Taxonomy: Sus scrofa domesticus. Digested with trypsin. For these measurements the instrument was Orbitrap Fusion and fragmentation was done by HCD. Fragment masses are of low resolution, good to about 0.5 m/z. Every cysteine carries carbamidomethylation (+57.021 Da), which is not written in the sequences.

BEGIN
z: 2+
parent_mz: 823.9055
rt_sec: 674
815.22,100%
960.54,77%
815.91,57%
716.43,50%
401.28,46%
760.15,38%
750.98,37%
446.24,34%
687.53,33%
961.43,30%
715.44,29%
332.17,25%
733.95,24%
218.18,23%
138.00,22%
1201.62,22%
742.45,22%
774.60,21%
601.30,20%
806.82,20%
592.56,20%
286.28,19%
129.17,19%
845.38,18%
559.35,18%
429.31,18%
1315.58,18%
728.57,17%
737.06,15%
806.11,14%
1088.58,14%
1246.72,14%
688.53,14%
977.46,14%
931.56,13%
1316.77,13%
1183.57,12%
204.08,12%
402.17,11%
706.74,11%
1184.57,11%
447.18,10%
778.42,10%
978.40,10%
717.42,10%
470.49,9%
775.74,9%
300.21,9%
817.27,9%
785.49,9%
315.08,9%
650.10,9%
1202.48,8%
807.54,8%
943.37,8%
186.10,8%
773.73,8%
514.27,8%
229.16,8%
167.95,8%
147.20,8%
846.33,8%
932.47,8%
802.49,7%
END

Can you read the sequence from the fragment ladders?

The neutral mass calculated from the precursor m/z 823.9055 and charge 2+ is 1645.796 Da.

Reading from the C-terminal end, the y series starts at water plus a proton (19.018):
y1 147.20: +128.18 = K/Q
y2 218.18: +70.98 = A
y3 332.17: +113.99 = N
y4 446.24: +114.07 = N
y5 559.35: +113.11 = L/I
y6 687.53: +128.18 = K/Q
y7 802.49: +114.96 = D
y8 931.56: +129.07 = E
y(n) 1246.72: +315.16 = possibly E + W
Step from the final y ion to the whole peptide (MH+): 400.08 = a stretch of undetermined residues

b ladder from the N-terminus, baseline proton = 1.007:
b2 286.28: +285.27 = possibly E + R, or V + W
b3 401.28: +115.00 = D
b4 514.27: +112.99 = L/I
b5 601.30: +87.03 = S
b6 716.43: +115.13 = D
b7 845.38: +128.95 = E
b8 960.54: +115.16 = D
b9 1088.58: +128.04 = K/Q
b10 1201.62: +113.04 = L/I
b11 1315.58: +113.96 = N
Whole peptide (MH+, less water) minus the last b ion: 313.21 = a stretch of undetermined residues

These steps get as far as [285.27 Da]DLSDED(K/Q)LNNA(K/Q), leaving the gaps open. Mass does not tell L from I, so L stands for either.

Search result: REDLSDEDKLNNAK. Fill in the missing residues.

285.27: RE, 285.144 by calculation
Calculated mass 1645.791 Da; observed 1645.796 Da.

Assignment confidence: near certain
Marked peaks: {"147.20": "y1", "218.18": "y2", "332.17": "y3", "446.24": "y4", "559.35": "y5", "687.53": "y6", "802.49": "y7", "931.56": "y8", "1246.72": "y11", "286.28": "b2", "401.28": "b3", "514.27": "b4", "601.30": "b5", "716.43": "b6", "845.38": "b7", "960.54": "b8", "1088.58": "b9", "1201.62": "b10", "1315.58": "b11", "715.44": "b12²⁺", "750.98": "b13²⁺", "429.31": "y4-NH3", "785.49": "y7-NH3", "737.06": "y13-H2O²⁺", "943.37": "b8-NH3", "1183.57": "b10-H2O", "129.17": "a1 or y1-H2O", "815.22": "precursor-H2O²⁺", "402.17": "b3+i", "447.18": "y4+i", "688.53": "y6+i", "717.42": "b6+i", "846.33": "b7+i", "961.43": "b8+i", "1202.48": "b10+i", "1316.77": "b11+i"}